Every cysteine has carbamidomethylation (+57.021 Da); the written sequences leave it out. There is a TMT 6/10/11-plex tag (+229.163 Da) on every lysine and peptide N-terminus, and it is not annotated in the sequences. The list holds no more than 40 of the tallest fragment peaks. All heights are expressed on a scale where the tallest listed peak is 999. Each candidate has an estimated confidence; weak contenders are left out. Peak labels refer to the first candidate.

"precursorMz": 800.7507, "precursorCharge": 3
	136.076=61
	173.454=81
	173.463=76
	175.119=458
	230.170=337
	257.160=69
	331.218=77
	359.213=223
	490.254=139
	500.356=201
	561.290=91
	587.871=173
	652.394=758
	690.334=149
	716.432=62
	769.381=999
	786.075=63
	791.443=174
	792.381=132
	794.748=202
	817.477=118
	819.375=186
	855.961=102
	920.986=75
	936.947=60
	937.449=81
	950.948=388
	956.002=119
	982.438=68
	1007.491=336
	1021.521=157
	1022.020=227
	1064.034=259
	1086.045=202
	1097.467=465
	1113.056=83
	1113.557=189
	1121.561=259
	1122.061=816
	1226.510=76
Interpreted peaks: y9++ 652.394 | b7 1097.467 | y1 175.119 | b12++ 950.948 | tag ion 230.170 | b13++ 1007.491 | b14++ 1064.034 | y15++ isotope 1022.020 | b1 359.213 | prec-H2O+++ 794.748 | y4 500.356 | b5 819.375 | y11++ 791.443 | y8++ 587.871 | y15++ 1021.521 | b4 690.334 | b2 490.254 | b9++ 792.381 | y14++ 956.002 | y7 817.477 | y12++ 855.961 | b3 561.290 | a1 331.218 | b8 1226.510 | y2-NH3 257.160 | b6 982.438 | y6 716.432 | imm. Y 136.076
Interpretation: EMAEEYDEKTSELLVR
ID confidence: 99%
Alternative assignments: none in contention
Mods: only the fixed ones | Formula: C98[13C]8H172N22[15N]2O36S | Error: +0.3 ppm | Intensity explained: 66% | Backbone bonds with an ion: 14 of 15 | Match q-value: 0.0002 | From protein: Protein DPCD (DPCD, Q9BVM2) | Residues: 35-50 | Species: Homo sapiens | Observed mass: 2399.230 Da | Residues the ladder does not order: S11-E12

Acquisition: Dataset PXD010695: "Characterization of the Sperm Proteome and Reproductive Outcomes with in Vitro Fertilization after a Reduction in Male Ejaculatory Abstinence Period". The origin of the sample is Homo sapiens. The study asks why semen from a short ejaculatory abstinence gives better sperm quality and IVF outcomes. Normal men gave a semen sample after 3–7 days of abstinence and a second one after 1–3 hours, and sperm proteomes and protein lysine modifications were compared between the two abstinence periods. Sample details: material: sperm from semen; clinical group: normal. The proteins underwent trypsin digestion. How were the spectra acquired? On Orbitrap Fusion, using HCD.